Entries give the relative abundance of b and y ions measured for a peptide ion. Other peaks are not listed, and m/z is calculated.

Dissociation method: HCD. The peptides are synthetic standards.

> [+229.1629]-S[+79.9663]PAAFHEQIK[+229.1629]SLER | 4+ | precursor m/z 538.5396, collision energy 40
[
175.12: 380 y1+,
304.16: 30 y2+,
397.17: 390 b1+,
417.25: 30 y3+,
431.27: 160 y5++,
456.93: 330 y9+++,
460.72: 60 b6++,
487.81: 200 y6++,
504.28: 80 y4+,
505.95: 50 y10+++,
525.24: 60 b7++,
529.63: 20 y11+++,
549.96: 20 b10+++,
551.84: 550 y7++,
565.26: 250 b3+,
585.66: 40 y13+++,
589.27: 40 b8++,
616.36: 1000 y8++,
636.30: 300 b4+,
684.89: 490 y9++,
758.43: 120 y10++,
783.36: 180 b5+,
793.95: 80 y11++,
829.46: 50 y12++,
861.54: 30 y5+,
1102.68: 20 y7+,
1231.72: 20 y8+
]

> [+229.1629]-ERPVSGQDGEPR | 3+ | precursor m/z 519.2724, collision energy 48
[
175.12: 500 y1+,
258.16: 30 b2++,
272.17: 1000 y2+,
356.22: 10 b4++,
359.21: 110 b1+,
399.74: 20 b5++,
423.19: 10 y8++,
428.25: 50 b6++,
458.24: 230 y4+,
492.28: 80 b7++,
515.31: 30 b2+,
549.79: 200 b8++,
573.26: 40 y5+,
578.30: 50 b9++,
642.82: 20 b10++,
701.32: 10 y6+,
758.34: 30 y7+,
845.37: 50 y8+,
855.49: 10 b6+,
944.44: 30 y9+,
1041.50: 30 y10+,
1098.57: 20 b8+
]

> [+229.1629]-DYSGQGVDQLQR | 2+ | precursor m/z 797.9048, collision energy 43
[
175.12: 720 y1+,
303.18: 130 y2+,
345.20: 1000 b1+,
416.26: 90 y3+,
508.26: 200 b2+,
544.32: 660 y4+,
595.29: 190 b3+,
652.31: 160 b4+,
659.35: 40 y5+,
758.42: 10 y6+,
780.37: 180 b5+,
815.44: 40 y7+,
837.39: 250 b6+,
936.46: 40 b7+,
943.50: 10 y8+,
1000.52: 30 y9+,
1051.49: 140 b8+,
1087.55: 30 y10+,
1179.55: 30 b9+,
1250.61: 70 y11+,
1420.69: 10 b11+
]

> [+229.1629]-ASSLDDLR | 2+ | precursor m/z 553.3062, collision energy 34
[
175.12: 120 y1+,
288.20: 1000 y2+,
301.21: 50 b1+,
388.24: 30 b2+,
403.23: 100 y3+,
475.27: 40 b3+,
588.36: 30 b4+,
703.38: 150 b5+,
805.41: 30 y7+,
818.41: 730 b6+,
931.49: 30 b7+
]

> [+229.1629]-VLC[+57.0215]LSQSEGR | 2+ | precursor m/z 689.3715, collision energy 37
[
175.12: 640 y1+,
232.14: 750 y2+,
329.24: 900 b1+,
361.18: 30 y3+,
442.32: 410 b2+,
448.22: 110 y4+,
576.27: 100 y5+,
602.35: 610 b3+,
663.31: 230 y6+,
715.44: 540 b4+,
776.39: 180 y7+,
802.47: 360 b5+,
930.53: 180 b6+,
936.42: 420 y8+,
1017.56: 150 b7+,
1049.50: 1000 y9+,
1146.60: 170 b8+
]

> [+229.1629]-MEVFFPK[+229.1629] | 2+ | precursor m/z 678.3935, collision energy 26
[
361.21: 300 b1+,
376.28: 90 y1+,
473.33: 1000 y2+,
490.25: 490 b2+,
589.32: 510 b3+,
620.40: 400 y3+,
736.39: 470 b4+,
767.47: 450 y4+,
866.53: 310 y5+,
883.46: 640 b5+,
995.58: 270 y6+
]

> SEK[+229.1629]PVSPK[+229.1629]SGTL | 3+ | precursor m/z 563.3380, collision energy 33
[
132.10: 50 y1+,
217.08: 110 b2+,
233.15: 100 y2+,
287.67: 90 b3++,
336.20: 70 b4++,
385.73: 190 b5++,
416.26: 250 y6++,
429.25: 170 b6++,
459.78: 180 y7++,
557.84: 320 y9++,
574.34: 1000 b3+,
656.41: 240 b8++,
699.92: 50 b9++,
728.43: 140 b10++,
734.46: 40 y5+,
736.47: 140 y10++,
770.46: 120 b5+,
778.96: 40 b11++,
831.51: 690 y6+,
857.49: 90 b6+,
918.55: 460 y7+,
1017.61: 60 y8+,
1114.67: 60 y9+
]

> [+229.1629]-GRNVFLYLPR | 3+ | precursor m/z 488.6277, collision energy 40
[
175.12: 430 y1+,
222.15: 270 b2++,
272.17: 360 y2+,
279.17: 220 b3++,
287.19: 50 b1+,
328.71: 110 b4++,
385.26: 160 y3+,
402.24: 410 b5++,
443.29: 30 b2+,
458.78: 570 b6++,
540.31: 1000 b7++,
548.32: 560 y4+,
557.34: 20 b3+,
596.86: 60 b8++,
656.40: 40 b4+,
661.40: 500 y5+,
803.47: 110 b5+,
808.47: 350 y6+,
907.54: 100 y7+,
916.56: 170 b6+,
1021.58: 100 y8+,
1079.62: 100 b7+
]

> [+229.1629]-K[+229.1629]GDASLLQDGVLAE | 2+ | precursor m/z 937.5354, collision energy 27
[
148.06: 20 y1+,
219.10: 30 y2+,
332.18: 40 y3+,
572.36: 60 b7++,
587.43: 20 b1+,
636.39: 110 b8++,
693.90: 490 b9++,
722.41: 520 b10++,
731.36: 20 y7+,
759.48: 70 b3+,
771.95: 1000 b11++,
828.49: 740 b12++,
830.51: 20 b4+,
864.01: 360 b13++,
917.55: 10 b5+,
1030.63: 30 b6+,
1143.71: 50 b7+,
1271.77: 30 b8+,
1386.80: 20 b9+,
1542.89: 20 b11+
]

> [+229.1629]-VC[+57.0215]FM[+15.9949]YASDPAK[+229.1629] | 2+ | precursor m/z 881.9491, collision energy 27
[
329.24: 111 b1+,
376.28: 111 y1+,
489.27: 37 b2+,
544.37: 1000 y3+,
636.34: 37 b3+,
746.42: 37 y5+,
817.46: 37 y6+,
1219.53: 296 b8+
]

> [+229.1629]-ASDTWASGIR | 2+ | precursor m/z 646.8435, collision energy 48
[
175.12: 840 y1+,
288.20: 70 y2+,
301.21: 230 b1+,
345.22: 110 y3+,
388.24: 140 b2+,
432.26: 100 y4+,
503.27: 1000 b3+,
604.31: 640 b4+,
689.37: 80 y6+,
790.42: 420 y7+,
861.43: 80 b6+,
948.46: 60 b7+,
992.48: 40 y9+,
1005.48: 30 b8+
]